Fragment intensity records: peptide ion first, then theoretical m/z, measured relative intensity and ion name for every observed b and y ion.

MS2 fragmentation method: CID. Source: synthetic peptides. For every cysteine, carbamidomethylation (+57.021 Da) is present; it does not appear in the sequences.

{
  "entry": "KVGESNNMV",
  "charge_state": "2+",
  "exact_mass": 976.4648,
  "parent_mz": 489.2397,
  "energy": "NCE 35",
  "mz": [860.393, 849.377, 750.309, 729.353, 693.287, 615.310, 564.245, 501.267, 477.213, 430.700, 414.235, 365.180, 363.170, 285.192, 249.127, 228.171],
  "h": [66.0, 1.1, 7.4, 36.2, 1.1, 7.4, 10.6, 3.2, 22.3, 100.0, 35.1, 7.4, 2.1, 1.1, 7.4, 5.3],
  "annotation": ["b8", "y8", "y7", "b7", "y6", "b6", "y5", "b5", "y4", "b8(2+)", "b4", "b7(2+)", "y3", "b3", "y2", "b2"]
}

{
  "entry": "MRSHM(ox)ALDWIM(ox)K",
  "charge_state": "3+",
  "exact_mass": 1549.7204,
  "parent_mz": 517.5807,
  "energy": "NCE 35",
  "mz": [892.460, 821.423, 710.347, 708.339, 702.815, 632.297, 629.297, 593.312, 572.755, 512.240, 479.715, 446.733, 422.202, 407.232, 365.660, 330.141, 294.148, 288.149, 256.624],
  "h": [31.2, 37.5, 12.5, 68.8, 25.0, 12.5, 31.2, 37.5, 25.0, 56.2, 56.2, 12.5, 50.0, 12.5, 100.0, 62.5, 12.5, 12.5, 12.5],
  "annotation": ["y7", "y6", "y11(2+)", "y5", "b11(2+)", "y10(2+)", "b10(2+)", "y4", "b9(2+)", "b4", "b8(2+)", "y7(2+)", "b7(2+)", "y3", "b6(2+)", "b5(2+)", "y2", "b2", "b4(2+)"]
}

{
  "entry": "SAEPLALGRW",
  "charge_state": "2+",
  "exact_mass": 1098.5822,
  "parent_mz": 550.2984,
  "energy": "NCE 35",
  "mz": [941.520, 895.500, 812.478, 739.398, 715.425, 682.377, 602.341, 569.293, 531.304, 506.782, 498.256, 471.264, 448.253, 418.220, 406.742, 385.172, 361.198, 358.216, 288.119, 205.097, 159.076],
  "h": [7.0, 33.0, 100.0, 3.0, 4.0, 37.0, 20.0, 22.0, 35.0, 8.0, 12.0, 36.0, 13.0, 56.0, 67.0, 1.0, 4.0, 1.0, 26.0, 11.0, 7.0],
  "annotation": ["y8", "b9", "y7", "b8", "y6", "b7", "y5", "b6", "y4", "y9(2+)", "b5", "y8(2+)", "b9(2+)", "y3", "y7(2+)", "b4", "y2", "y6(2+)", "b3", "y1", "b2"]
}